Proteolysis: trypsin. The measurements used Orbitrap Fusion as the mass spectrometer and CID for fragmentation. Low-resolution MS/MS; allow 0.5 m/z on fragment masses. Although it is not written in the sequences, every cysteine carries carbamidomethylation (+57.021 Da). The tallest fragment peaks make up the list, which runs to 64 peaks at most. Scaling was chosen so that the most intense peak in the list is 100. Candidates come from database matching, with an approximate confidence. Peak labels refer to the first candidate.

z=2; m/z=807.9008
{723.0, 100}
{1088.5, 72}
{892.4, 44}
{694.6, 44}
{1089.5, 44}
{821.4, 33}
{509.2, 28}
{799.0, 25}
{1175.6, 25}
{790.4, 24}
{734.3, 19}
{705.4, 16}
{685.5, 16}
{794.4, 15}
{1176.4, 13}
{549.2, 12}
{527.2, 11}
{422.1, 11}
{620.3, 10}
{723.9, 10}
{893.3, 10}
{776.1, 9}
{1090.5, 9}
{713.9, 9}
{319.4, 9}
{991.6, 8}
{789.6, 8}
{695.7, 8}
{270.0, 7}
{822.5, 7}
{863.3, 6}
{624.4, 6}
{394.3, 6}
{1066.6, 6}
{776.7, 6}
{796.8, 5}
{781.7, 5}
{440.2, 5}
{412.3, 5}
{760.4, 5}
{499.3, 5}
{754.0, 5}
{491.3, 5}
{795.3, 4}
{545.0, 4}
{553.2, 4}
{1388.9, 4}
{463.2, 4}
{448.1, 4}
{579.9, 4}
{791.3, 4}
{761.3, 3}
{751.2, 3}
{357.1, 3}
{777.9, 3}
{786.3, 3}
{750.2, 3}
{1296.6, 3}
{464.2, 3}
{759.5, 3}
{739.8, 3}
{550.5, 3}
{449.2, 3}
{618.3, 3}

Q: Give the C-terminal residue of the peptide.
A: It is arginine (R).

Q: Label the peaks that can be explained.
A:
319.4	y3
412.3	a5
422.1	b5-H2O
440.2	b5
448.1	y4
499.3	a6
509.2	b6-H2O
527.2	b6
545.0	y11^2
549.2	y5
620.3	y6
624.4	b7
685.5	y14-H2O^2
694.6	y14^2
705.4	b8-H2O
713.9	y15-H2O^2
723.0	y15^2
734.3	y7
794.4	b9
795.3	b9 isotope
799.0	p-H2O^2
821.4	y8
822.5	y8 isotope
892.4	y9
893.3	y9 isotope
991.6	y10
1066.6	b12
1088.5	y11
1089.5	y11 isotope
1175.6	y12
1176.4	y12 isotope
1296.6	b14

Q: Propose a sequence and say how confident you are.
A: GLGPDSPVASNATESGR
P(correct): 99%

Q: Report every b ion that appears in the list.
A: b5, b6, b7, b9, b12 and b14.

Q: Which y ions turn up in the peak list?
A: y3, y4, y5, y6, y7, y8, y9, y10, y11, y12, y14 and y15.

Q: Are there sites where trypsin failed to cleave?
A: Count: 0.